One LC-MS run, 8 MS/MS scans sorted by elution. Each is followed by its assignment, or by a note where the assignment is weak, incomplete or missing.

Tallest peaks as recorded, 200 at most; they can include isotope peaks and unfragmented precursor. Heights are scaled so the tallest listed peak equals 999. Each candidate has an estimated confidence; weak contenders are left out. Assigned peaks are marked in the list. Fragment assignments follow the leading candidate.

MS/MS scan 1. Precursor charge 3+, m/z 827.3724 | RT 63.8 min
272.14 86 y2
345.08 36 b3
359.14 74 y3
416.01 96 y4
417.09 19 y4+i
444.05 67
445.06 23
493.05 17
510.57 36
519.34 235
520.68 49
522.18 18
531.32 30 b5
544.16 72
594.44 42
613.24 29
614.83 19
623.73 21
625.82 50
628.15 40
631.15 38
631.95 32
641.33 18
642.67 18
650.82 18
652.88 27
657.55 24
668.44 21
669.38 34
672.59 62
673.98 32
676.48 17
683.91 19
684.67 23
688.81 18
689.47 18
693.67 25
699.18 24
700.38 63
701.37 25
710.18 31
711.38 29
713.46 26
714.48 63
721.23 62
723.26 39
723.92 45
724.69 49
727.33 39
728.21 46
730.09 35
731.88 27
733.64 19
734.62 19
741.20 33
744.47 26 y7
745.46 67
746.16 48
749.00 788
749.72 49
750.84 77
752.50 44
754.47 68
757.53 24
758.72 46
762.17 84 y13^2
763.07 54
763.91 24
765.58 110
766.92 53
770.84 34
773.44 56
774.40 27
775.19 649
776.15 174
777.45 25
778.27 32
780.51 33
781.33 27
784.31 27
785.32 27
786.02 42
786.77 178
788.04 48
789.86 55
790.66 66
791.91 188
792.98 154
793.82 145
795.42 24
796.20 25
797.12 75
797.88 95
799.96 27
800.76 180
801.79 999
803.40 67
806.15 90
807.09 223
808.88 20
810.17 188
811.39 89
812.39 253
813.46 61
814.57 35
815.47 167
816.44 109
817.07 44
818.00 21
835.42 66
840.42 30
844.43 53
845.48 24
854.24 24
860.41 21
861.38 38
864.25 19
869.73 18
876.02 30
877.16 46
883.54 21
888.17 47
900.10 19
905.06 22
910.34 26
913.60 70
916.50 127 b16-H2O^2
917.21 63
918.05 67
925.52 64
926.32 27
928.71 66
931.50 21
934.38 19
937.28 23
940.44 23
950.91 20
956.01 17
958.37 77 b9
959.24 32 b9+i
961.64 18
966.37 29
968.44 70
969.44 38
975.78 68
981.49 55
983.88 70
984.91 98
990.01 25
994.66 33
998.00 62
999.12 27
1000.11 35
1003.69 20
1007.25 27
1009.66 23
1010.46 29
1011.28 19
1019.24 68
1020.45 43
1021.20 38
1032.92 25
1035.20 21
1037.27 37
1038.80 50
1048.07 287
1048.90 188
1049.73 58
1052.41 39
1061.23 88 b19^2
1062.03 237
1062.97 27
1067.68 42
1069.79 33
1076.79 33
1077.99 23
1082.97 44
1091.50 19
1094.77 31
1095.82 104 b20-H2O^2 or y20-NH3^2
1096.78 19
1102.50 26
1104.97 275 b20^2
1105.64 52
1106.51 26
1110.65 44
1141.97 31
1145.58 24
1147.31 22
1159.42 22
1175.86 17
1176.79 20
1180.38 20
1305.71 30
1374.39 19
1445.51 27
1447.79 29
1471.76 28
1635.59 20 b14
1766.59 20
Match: C[Carbamidomethyl]LAVSPVC[Carbamidomethyl]AWC[Carbamidomethyl]SDETLSQGSPR
Probability correct: 0.75
Close rivals: something else, probability 0.25

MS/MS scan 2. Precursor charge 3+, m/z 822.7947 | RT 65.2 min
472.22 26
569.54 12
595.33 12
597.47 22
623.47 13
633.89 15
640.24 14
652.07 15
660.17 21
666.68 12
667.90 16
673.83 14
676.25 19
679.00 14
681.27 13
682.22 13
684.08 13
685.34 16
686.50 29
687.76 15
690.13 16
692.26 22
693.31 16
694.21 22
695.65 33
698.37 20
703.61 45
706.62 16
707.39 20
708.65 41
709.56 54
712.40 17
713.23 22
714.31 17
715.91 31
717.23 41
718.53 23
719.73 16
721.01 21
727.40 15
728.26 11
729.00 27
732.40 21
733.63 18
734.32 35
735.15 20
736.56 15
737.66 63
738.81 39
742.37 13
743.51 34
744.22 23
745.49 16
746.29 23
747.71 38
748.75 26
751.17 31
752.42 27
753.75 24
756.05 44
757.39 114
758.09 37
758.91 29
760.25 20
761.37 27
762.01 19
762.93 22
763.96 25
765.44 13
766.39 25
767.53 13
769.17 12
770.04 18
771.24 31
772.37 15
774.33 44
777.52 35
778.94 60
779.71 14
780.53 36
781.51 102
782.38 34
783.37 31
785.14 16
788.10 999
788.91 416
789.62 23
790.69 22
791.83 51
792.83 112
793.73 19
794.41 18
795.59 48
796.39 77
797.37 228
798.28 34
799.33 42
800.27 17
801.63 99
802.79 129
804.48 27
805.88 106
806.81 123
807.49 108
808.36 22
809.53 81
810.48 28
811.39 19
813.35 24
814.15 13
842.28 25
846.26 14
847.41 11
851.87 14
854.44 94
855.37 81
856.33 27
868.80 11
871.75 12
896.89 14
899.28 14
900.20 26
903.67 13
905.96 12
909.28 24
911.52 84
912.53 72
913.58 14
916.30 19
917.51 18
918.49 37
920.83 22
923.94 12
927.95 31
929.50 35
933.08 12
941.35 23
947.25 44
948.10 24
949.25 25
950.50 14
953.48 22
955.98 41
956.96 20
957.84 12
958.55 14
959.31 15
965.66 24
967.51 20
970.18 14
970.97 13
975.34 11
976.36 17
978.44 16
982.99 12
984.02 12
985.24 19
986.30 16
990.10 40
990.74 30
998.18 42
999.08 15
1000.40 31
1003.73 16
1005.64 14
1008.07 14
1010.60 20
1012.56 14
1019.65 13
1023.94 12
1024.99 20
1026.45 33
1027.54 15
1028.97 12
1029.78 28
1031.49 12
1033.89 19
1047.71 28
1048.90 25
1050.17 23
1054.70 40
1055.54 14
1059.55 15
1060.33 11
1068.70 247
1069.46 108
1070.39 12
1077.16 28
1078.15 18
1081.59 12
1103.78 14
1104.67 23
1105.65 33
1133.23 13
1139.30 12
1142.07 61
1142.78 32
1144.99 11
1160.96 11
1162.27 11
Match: unassigned

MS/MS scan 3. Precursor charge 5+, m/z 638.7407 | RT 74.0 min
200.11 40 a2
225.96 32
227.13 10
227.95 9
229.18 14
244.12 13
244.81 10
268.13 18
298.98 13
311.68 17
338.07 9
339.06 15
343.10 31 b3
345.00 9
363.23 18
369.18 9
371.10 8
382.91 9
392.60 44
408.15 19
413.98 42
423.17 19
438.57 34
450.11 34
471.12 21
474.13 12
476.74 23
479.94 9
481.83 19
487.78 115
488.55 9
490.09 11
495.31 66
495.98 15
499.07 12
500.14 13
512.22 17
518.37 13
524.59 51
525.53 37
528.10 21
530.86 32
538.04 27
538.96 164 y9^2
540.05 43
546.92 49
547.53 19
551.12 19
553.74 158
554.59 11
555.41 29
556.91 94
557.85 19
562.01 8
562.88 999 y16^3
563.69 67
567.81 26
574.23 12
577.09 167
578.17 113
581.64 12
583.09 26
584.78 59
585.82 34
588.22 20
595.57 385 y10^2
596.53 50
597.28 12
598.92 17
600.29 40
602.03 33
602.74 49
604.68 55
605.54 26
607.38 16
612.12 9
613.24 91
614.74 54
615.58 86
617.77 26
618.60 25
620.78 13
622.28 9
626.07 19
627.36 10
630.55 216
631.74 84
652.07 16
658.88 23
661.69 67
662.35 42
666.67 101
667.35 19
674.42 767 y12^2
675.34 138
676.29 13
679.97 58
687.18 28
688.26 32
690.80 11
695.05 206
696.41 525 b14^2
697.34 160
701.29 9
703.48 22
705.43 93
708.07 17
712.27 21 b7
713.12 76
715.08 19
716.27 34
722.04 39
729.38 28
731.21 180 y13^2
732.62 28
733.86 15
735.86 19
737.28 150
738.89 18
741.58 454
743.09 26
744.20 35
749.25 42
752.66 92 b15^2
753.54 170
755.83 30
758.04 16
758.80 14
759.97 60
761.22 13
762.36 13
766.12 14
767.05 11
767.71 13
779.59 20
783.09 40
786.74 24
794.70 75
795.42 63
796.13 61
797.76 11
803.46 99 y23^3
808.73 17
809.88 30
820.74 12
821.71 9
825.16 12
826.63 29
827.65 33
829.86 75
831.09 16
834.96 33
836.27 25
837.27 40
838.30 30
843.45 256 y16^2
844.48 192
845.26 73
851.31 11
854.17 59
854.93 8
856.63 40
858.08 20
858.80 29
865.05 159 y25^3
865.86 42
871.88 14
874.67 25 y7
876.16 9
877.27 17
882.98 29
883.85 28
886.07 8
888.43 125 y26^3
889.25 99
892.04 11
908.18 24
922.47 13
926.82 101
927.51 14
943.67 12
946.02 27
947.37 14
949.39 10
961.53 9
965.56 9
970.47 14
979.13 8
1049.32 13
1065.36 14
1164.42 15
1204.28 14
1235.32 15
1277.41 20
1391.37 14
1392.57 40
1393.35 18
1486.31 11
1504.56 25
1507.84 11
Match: [Carbamidomethyl]-VADALANAAGHLDDLPGALSALSDLHAHKLR
Probability correct: 0.65
Close rivals: something else, probability 0.35

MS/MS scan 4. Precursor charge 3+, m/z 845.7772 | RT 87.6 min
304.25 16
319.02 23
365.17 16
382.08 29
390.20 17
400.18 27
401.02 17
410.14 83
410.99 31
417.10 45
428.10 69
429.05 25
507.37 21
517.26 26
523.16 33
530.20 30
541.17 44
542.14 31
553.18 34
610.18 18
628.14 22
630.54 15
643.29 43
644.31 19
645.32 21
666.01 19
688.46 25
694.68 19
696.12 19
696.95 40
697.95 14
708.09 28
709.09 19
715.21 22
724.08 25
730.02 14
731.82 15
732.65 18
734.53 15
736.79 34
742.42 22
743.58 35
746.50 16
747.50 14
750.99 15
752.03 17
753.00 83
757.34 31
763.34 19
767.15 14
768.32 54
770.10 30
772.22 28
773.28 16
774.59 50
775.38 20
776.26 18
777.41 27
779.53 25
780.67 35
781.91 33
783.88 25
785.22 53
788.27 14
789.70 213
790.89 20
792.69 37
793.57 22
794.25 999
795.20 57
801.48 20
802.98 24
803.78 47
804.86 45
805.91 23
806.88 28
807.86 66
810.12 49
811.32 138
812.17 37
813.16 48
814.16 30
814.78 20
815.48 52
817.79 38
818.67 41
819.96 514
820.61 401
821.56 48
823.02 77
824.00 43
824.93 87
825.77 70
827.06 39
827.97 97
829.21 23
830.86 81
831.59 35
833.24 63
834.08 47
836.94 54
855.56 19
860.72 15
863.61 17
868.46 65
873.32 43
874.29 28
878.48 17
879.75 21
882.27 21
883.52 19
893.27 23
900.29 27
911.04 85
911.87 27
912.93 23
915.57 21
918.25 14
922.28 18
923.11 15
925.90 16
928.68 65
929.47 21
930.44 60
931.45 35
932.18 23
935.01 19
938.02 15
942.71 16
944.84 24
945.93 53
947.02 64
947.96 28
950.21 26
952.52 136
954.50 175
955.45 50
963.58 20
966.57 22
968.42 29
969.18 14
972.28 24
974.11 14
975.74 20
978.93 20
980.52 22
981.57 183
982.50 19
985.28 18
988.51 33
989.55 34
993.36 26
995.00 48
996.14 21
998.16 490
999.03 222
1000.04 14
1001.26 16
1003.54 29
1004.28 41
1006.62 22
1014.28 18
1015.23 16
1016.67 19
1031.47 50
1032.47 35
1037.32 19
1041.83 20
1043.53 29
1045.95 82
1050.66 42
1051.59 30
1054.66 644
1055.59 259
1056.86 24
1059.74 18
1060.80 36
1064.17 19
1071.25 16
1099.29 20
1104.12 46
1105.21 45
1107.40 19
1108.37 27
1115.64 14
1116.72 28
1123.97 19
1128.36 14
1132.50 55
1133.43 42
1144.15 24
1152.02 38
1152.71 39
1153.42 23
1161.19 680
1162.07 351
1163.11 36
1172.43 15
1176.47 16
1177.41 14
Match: unidentified

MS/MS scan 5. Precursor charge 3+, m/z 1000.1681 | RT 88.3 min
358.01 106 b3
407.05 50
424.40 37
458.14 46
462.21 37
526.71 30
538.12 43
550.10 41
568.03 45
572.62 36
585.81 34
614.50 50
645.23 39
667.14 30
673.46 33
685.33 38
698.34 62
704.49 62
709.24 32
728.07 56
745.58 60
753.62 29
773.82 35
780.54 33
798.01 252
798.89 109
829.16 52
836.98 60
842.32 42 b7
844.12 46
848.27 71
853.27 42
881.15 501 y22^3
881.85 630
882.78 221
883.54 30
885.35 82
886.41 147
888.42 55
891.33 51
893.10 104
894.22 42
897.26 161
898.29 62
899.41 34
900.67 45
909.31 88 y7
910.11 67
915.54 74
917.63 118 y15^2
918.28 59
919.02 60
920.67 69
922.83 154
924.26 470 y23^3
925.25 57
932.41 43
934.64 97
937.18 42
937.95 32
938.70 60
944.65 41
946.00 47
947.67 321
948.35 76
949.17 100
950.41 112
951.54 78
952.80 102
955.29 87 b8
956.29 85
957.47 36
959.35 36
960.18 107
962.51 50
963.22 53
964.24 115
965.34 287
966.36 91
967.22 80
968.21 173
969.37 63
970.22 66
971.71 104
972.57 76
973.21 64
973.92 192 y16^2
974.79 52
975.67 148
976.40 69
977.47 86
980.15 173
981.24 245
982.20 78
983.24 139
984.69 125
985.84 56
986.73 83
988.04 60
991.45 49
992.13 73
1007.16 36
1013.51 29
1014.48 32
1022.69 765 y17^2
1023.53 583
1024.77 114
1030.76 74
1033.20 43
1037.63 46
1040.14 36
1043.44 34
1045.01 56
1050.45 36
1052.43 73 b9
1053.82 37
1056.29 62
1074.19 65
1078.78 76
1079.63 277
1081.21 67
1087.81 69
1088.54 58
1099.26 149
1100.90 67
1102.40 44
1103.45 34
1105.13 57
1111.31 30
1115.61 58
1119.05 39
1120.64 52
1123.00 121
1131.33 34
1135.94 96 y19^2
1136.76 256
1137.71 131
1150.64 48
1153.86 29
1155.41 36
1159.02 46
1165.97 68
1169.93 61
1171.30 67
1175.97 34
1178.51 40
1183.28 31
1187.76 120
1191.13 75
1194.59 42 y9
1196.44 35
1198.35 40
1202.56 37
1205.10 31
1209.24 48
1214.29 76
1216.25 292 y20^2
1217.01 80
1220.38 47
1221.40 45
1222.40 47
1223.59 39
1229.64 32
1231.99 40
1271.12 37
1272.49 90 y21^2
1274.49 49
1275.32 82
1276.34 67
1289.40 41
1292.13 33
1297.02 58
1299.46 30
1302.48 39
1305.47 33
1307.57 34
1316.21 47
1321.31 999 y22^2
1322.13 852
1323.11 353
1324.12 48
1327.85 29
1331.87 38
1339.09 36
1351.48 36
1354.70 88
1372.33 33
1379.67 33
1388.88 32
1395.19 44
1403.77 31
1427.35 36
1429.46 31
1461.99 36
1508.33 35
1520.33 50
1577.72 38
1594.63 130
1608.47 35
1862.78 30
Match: [Carbamidomethyl]-GDQPLC[Carbamidomethyl]NIPIENILAVERLEEESFR
Probability correct: 0.30
Close rivals: something else, probability 0.70

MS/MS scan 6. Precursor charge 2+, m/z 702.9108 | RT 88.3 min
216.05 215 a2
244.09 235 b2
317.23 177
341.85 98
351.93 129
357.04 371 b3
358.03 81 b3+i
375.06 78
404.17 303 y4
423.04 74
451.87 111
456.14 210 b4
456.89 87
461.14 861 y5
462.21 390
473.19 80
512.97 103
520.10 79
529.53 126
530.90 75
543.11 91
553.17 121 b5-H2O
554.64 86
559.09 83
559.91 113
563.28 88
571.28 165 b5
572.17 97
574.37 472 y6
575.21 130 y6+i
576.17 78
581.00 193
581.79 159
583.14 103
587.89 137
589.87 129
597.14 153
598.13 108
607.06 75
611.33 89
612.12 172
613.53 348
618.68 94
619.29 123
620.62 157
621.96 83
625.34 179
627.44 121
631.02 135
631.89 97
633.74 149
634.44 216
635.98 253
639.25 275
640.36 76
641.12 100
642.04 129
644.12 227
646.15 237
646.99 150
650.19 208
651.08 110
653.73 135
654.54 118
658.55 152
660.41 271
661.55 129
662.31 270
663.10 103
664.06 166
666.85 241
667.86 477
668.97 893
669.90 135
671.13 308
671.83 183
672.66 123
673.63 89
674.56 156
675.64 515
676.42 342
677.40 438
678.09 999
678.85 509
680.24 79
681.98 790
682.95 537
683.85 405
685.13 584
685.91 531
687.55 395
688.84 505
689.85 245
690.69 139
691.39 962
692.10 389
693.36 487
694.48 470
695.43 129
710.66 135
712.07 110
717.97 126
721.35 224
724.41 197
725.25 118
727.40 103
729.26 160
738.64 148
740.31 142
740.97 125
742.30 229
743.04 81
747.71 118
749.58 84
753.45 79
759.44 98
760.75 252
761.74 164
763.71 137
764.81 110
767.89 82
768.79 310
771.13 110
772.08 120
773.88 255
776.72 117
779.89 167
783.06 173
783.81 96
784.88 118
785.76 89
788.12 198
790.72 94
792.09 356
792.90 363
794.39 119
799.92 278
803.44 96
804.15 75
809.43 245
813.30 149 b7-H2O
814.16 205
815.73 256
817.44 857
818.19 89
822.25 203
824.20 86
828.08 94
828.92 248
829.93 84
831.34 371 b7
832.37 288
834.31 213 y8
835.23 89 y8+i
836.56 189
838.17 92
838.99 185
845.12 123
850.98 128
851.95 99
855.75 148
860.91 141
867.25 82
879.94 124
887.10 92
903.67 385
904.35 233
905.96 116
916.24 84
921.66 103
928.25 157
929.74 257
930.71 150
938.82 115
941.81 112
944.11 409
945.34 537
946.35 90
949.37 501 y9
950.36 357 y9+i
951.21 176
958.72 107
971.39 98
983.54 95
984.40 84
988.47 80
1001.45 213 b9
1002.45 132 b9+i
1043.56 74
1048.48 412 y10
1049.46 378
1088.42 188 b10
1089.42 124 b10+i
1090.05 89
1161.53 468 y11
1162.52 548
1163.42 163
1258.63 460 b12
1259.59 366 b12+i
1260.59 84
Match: [Carbamidomethyl]-SVLVDFLIGSGLK
Probability correct: 0.75
Close rivals: something else, probability 0.25

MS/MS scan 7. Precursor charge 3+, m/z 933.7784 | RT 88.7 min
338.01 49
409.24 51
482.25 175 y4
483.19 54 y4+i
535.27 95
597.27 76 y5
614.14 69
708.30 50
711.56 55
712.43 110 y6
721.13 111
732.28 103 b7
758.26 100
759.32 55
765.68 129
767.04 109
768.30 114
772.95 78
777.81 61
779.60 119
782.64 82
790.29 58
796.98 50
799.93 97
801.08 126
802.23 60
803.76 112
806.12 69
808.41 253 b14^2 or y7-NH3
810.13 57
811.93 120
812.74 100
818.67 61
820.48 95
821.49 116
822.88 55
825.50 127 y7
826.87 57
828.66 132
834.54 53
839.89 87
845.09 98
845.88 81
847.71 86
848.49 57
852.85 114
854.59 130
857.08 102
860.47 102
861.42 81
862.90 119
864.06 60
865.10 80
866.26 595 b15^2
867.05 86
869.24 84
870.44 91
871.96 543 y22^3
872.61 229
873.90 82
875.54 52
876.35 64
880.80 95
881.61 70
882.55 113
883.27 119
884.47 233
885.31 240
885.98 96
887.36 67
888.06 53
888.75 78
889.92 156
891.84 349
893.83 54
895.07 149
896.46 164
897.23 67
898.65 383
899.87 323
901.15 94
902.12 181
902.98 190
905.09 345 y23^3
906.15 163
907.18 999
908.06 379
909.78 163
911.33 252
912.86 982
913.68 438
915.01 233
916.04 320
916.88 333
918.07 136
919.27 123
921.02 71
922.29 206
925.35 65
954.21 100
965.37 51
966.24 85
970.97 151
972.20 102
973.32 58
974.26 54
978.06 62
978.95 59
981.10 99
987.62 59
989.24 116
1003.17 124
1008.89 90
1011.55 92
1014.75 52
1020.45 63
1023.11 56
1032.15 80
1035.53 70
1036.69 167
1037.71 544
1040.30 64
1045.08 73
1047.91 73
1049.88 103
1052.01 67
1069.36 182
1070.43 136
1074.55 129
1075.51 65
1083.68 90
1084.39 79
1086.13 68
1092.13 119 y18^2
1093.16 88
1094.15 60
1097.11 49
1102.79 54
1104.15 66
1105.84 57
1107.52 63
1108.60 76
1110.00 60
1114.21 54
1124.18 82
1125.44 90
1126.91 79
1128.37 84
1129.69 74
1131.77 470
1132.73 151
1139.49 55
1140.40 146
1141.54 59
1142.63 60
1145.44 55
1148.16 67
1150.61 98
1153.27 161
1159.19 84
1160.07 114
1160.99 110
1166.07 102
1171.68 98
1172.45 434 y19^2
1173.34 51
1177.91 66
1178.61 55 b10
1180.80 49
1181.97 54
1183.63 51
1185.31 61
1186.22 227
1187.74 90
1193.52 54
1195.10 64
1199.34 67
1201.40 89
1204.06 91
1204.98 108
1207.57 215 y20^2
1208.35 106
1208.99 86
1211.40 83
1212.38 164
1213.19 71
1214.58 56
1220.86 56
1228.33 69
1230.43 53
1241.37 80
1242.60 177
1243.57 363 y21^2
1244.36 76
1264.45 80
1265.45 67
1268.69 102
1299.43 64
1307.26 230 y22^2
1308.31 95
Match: SVQAAC[Carbamidomethyl]DWLFSH[Carbamidomethyl]VGDPFLDDPLPR
Probability correct: 0.55
Close rivals: SVQAAC[Carbamidomethyl]DWLFSHVGD[Carbamidomethyl]PFLDDPLPR, probability 0.10; something else, probability 0.35

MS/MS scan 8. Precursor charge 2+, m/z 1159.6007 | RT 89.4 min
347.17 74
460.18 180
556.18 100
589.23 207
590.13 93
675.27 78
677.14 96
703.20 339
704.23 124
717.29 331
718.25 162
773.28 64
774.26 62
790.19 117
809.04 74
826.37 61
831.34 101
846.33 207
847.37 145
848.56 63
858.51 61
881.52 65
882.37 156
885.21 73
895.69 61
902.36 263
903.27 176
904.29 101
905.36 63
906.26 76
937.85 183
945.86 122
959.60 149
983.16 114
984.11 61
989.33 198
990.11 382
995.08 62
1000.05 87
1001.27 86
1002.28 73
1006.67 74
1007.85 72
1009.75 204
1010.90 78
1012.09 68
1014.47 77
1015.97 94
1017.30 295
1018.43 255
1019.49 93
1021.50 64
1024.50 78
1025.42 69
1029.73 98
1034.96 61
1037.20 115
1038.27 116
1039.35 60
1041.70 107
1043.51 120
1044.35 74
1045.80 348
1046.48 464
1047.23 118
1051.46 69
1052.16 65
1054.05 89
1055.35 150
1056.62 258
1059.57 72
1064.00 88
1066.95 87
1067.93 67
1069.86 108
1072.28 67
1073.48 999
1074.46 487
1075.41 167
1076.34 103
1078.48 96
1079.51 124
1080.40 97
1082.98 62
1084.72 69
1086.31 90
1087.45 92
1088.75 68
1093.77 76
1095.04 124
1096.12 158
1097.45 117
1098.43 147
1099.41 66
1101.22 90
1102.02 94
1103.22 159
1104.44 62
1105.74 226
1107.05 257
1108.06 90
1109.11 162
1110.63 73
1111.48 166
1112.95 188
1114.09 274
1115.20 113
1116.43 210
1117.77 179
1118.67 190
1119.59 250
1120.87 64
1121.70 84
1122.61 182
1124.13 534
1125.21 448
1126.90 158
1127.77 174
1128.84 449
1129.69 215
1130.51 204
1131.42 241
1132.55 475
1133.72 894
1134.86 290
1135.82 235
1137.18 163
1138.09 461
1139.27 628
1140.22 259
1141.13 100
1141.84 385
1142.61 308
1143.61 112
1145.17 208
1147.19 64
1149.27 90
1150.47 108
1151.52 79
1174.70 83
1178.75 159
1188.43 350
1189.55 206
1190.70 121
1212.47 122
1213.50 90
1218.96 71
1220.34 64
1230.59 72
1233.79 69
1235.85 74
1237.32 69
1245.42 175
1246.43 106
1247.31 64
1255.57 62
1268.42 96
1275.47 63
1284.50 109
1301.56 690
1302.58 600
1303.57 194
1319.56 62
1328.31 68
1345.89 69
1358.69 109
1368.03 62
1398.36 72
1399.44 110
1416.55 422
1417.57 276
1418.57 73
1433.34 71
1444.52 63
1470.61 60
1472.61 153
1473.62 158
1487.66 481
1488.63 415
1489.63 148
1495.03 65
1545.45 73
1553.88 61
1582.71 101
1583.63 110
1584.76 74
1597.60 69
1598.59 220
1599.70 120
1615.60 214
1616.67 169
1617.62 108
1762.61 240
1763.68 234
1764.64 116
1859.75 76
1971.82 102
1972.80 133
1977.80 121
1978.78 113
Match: not identified

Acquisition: Proteolytic enzyme: trypsin. For these spectra the fragmentation method was CID. Fragments were measured at unit resolution, so match them within 0.5 m/z.